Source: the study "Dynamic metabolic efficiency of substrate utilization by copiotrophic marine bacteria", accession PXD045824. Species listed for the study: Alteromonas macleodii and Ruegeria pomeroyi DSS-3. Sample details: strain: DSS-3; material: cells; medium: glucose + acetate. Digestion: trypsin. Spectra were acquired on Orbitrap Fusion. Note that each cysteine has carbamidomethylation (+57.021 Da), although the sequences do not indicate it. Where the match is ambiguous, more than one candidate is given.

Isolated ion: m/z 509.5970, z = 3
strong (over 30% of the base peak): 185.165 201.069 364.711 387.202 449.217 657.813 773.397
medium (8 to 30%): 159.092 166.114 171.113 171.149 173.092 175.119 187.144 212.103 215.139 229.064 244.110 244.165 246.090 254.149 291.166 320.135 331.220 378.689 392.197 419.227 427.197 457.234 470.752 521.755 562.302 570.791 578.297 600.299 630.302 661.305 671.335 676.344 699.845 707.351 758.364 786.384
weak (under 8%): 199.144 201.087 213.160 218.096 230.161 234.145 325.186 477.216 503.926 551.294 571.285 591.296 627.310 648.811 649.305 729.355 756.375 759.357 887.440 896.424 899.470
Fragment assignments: {"159.092": "Imm-W", "166.114": "y2²⁺", "175.119": "y1", "234.145": "b4-H2O²⁺", "331.220": "y2", "457.234": "y10²⁺", "503.926": "precursor-NH3³⁺", "521.755": "y11²⁺", "578.297": "y12²⁺", "671.335": "y13²⁺", "699.845": "y14²⁺"}
Interpretation: KGWLEGGPGAAGDRR
Conf.: near certain
Modified residues: none; Elemental formula: C65H103N23O20; Calculated mass: 1525.7750 Da; Backbone bonds with an ion: 7 of 14; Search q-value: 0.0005; Protein match: Oxidoreductase, molybdopterin-binding protein (SPO2389, Q5LQU6); Position in protein: 72-86; Organism: Ruegeria pomeroyi